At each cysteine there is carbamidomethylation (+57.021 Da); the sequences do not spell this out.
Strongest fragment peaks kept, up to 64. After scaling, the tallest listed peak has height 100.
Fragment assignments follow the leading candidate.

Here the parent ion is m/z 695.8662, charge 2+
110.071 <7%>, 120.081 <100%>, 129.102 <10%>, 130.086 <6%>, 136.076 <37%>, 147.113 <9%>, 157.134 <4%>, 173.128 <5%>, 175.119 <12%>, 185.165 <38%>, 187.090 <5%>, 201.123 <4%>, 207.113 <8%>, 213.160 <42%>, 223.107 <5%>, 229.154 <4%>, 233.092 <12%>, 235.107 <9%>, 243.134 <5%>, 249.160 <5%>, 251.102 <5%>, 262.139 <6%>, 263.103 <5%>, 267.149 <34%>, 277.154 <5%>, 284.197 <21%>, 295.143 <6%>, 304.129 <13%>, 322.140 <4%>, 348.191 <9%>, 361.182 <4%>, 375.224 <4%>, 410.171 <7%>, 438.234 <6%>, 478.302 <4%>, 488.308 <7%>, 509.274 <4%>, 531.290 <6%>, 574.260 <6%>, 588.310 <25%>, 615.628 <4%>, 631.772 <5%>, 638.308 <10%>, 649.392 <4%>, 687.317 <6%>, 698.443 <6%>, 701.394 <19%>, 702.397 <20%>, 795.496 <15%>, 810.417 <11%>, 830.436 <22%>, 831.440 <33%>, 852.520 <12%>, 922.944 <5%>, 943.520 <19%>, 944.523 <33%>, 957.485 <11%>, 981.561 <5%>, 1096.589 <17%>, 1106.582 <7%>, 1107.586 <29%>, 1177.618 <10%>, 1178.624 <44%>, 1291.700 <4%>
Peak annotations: 147.113 y1 +K | 262.139 y2 +D | 375.224 y3 +L | 488.308 y4 +L | 698.443 y6 +PI | 795.496 y7 +P | 852.520 y8 +G | 981.561 y9 +E | 1096.589 y10 +D | 295.143 b2 +FF | 410.171 b3 +D | 129.102 y1-H2O | 130.086 y1-NH3 | 267.149 a2 | 649.392 int. PPILLD | 120.081 imm F
Sequence: FFDEGPPILLDK
Reliability: confident, 99%
Modified residues: none
Calculated mass: 1389.7180 Da
Explained intensity: 29%
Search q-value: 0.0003
Order not fixed by the main ion series: P7-I8

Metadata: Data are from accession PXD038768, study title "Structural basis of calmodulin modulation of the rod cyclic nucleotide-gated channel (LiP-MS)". The sample material stems from Bos taurus. Limited proteolysis coupled to mass spectrometry (LiP-MS) was used to map structural changes in the rod cyclic nucleotide-gated channel when it binds calmodulin, directly in native bovine rod outer segment membranes. Membrane suspensions were incubated with increasing amounts of calmodulin (0-3 ug) and briefly digested with proteinase K (LiP), or mock-treated with water as trypsin-only controls, in quadruplicates. Recorded for this sample: material: rod outer segment membranes. The peptides come from proteins digested with trypsin. Precursors were fragmented using HCD; instrument: Orbitrap Exploris 480.